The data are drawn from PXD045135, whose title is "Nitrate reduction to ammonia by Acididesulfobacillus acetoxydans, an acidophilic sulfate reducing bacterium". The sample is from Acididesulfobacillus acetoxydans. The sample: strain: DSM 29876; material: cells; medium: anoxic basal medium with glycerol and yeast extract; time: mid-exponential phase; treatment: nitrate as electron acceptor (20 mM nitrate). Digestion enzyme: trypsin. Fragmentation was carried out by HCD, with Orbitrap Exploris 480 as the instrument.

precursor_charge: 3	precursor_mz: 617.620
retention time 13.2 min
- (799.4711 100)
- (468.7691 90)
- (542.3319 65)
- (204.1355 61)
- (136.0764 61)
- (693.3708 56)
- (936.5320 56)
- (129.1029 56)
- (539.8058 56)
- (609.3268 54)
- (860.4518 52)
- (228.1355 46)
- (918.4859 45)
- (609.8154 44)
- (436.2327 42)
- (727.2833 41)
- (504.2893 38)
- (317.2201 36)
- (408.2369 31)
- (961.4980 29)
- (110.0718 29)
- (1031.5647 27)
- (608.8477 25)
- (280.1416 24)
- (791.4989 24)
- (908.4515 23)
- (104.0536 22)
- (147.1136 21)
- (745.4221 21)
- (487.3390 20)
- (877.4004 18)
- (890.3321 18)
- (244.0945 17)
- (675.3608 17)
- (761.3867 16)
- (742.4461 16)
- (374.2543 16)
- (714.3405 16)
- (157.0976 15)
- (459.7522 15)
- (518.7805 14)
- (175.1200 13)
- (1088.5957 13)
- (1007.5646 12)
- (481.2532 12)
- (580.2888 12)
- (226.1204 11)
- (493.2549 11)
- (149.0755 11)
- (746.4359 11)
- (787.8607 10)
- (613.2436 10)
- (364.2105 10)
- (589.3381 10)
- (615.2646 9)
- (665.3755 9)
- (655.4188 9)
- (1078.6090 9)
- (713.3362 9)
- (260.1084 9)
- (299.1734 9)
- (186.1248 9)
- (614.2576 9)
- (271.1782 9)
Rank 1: M[+15.9949]QHEANYTDEELAKR
Probability correct: 98%
PTMs: oxidation on M1
Elemental formula: C76H119N23O29S
Neutral mass: 1849.838 Da
Peak assignments:
  104.0536 M immonium
  110.0718 H immonium
  136.0764 Y immonium
  175.1200 y1
  364.2105 y6-H2O 2+
  374.2543 y3
  481.2532 y8 2+
  487.3390 y4
  613.2436 b5
  727.2833 b6
  745.4221 y6
  860.4518 y7
  961.4980 y8
Further peaks fit a co-eluting peptide: GVAAHGSLPQLGK, charge 2, m/z 617.85; its peaks: y1 147.1136, b2 157.0976, y2 204.1355, b3 228.1355, b4 299.1734, y3 317.2201, b5 436.2327, b6 493.2549, y5 542.3319, b7 580.2888, y6 655.4188, b8 693.3708, y7 742.4461, y8 799.4711, b10 918.4859, y9 936.5320, y10 1007.5646, b11 1031.5647, y11 1078.6090, b12 1088.5957